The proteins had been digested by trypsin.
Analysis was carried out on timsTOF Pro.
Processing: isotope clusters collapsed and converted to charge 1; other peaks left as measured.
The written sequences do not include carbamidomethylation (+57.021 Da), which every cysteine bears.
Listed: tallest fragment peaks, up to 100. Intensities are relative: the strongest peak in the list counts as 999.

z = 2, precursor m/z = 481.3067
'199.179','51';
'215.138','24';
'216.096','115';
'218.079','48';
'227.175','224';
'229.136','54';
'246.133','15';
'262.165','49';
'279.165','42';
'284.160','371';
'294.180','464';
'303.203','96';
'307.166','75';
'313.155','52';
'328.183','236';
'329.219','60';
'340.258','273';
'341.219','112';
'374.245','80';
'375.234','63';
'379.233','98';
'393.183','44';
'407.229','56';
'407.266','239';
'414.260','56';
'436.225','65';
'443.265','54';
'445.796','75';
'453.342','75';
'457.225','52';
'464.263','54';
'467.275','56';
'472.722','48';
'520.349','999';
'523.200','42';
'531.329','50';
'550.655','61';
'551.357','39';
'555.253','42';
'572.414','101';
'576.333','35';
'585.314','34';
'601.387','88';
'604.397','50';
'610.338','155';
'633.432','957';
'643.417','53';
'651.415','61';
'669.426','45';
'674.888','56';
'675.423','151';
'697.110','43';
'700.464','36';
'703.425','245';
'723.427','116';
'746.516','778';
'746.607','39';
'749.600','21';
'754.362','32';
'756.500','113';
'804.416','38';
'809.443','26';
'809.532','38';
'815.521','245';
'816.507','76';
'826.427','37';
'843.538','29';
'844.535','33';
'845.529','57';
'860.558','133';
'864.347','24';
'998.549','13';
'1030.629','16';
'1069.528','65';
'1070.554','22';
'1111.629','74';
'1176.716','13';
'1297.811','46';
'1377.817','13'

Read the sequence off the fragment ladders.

The precursor at m/z 481.3067, charge 2+, has a neutral mass of 960.599 Da.

y series, C-terminal residue first, counted from water plus a proton (19.018):
y2 294.180: +275.162 = tentatively F + K, order unknown
y3 407.266: +113.086 = L/I
y4 520.349: +113.083 = L/I
y5 633.432: +113.083 = L/I
y6 746.516: +113.084 = L/I
y7 860.558: +114.042 = N
What is left from the last y ion to MH+: 101.05 = T

What the steps support is TNLLLL[275.162]; they leave the rest open. L = Leu or Ile.

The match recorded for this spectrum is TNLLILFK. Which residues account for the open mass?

275.162 Da is FK, whose residues add up to 275.163.
Calculated mass 960.601 Da; observed 960.599 Da.

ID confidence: firm
Fragment annotation:
520.349 → y_4+
633.432 → y_5+
746.516 → y_6+
294.180 → y_2+
340.258 → int. LLI
407.266 → y_3+
227.175 → int. LL
860.558 → y_7+
216.096 → b_2+
341.219 → int. NLL
374.245 → int. ILF
453.342 → int. LLIL
199.179 → int. LL-CO
843.538 → y_7-NH3+